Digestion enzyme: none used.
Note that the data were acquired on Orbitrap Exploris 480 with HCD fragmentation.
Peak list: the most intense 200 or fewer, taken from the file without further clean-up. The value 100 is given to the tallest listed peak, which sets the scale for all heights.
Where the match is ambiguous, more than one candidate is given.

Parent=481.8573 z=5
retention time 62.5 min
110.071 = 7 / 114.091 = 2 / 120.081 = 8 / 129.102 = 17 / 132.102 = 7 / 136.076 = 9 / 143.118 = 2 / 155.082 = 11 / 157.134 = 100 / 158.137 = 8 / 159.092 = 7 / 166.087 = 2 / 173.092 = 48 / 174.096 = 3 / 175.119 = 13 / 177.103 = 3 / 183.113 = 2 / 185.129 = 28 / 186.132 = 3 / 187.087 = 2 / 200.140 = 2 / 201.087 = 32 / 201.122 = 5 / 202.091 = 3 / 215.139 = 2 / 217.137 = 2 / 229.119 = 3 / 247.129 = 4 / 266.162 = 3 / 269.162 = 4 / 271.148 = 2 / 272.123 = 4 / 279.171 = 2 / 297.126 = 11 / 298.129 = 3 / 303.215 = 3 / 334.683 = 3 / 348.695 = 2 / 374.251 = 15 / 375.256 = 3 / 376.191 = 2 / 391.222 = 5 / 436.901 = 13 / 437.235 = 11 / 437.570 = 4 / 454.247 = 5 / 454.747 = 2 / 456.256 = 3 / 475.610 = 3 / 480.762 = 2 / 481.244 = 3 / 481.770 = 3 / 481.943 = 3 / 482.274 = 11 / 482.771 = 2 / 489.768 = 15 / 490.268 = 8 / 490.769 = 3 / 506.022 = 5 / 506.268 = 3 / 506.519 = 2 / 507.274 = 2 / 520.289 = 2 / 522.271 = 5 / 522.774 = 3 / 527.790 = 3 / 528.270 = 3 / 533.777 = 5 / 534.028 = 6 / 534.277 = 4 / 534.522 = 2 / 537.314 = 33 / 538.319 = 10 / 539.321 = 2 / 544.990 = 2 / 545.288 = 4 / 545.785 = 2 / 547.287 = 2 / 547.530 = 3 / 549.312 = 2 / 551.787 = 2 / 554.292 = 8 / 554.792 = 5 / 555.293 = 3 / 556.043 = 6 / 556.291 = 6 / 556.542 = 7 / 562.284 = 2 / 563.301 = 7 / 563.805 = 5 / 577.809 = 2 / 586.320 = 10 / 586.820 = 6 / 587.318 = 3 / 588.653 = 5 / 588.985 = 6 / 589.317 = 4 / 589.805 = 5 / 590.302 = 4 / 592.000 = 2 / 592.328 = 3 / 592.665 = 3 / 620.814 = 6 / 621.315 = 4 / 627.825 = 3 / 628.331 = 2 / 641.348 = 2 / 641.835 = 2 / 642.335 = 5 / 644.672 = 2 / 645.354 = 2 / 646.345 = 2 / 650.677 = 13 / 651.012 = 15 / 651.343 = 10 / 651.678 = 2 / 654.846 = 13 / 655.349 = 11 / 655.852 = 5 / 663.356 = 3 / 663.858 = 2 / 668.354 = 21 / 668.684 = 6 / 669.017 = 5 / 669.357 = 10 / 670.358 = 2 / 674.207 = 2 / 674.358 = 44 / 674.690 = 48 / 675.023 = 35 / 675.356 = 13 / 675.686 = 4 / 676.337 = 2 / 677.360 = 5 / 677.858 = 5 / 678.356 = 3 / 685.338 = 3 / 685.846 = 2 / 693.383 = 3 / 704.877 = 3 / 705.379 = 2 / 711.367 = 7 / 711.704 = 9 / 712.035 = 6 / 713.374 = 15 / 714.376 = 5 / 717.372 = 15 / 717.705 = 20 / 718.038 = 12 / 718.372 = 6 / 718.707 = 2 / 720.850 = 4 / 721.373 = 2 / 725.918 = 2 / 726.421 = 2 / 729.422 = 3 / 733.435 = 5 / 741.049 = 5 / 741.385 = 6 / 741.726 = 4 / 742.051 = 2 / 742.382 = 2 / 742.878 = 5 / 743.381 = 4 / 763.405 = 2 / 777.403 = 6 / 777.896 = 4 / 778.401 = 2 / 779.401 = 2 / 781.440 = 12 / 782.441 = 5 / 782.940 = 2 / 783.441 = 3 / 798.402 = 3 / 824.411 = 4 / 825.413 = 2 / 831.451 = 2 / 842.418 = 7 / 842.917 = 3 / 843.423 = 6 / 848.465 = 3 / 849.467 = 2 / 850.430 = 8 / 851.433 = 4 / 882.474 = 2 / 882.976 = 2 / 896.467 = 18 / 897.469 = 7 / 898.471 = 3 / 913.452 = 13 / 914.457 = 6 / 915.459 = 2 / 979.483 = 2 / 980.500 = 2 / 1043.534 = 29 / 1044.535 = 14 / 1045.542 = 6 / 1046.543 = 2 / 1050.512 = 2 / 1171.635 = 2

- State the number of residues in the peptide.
  Residue count: 20.

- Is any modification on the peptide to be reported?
  None to report.

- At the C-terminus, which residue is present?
  Arginine, i.e. R.

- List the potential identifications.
  AIAEAWARLDHKFDLMYAKR, very strong, 99%

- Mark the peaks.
  a2 (157.134), internal-AE-28 (173.092), y16^3 isotope (674.690), y16^3 (674.358), y16^3 2nd isotope (675.023), y4 (537.314), internal-AE (201.087), y8 (1043.534), b2 (185.129), y5 (668.354), y17^3 isotope (717.705), y7 (896.467), y3 (374.251), y17^3 (717.372), y15^3 isotope (651.012), y8 isotope (1044.535), y10^2 (654.846), y16^3 3rd isotope (675.356), y10^3 (436.901), y15^3 (650.677), y1 (175.119), y6 (781.440), y17^3 2nd isotope (718.038), y10^3 isotope (437.235), y10^2 isotope (655.349), y15^3 2nd isotope (651.343), y5 isotope (669.357), y9^2 (586.320), y4 isotope (538.319), immonium Y (136.076), immonium F (120.081), a2 isotope (158.137), immonium H (110.071), immonium W (159.092), y7 isotope (897.469), y14^3 isotope (588.985), y9^2 isotope (586.820), y17^3 3rd isotope (718.372), y8 2nd isotope (1045.542), y18^3 isotope (741.385), y18^3 (741.049), y6^2 (391.222), y6 isotope (782.441), y8^2 (522.271), y14^3 (588.653), internal-LD-28 (201.122), y10^2 2nd isotope (655.852), internal-AEA (272.123), y4^2 (269.162), y10^3 2nd isotope (437.570), y14^3 2nd isotope (589.317), y5^2 (334.683), internal-AE isotope (202.091), y2 (303.215), internal-HK (266.162), y9^2 2nd isotope (587.318), b2 isotope (186.132), internal-LD (229.119), internal-AE-28 isotope (174.096), y3 isotope (375.256), y6 2nd isotope (783.441), y7 2nd isotope (898.471), y8^2 isotope (522.774), internal-ARLD (456.256), y9 (1171.635), internal-AK (200.140), y15^3 3rd isotope (651.678), y14^2 isotope (882.976), y14^2 (882.474), y4-17 (520.289), y5 2nd isotope (670.358), y9-17^2 (577.809), y4 2nd isotope (539.321), y8 3rd isotope (1046.543)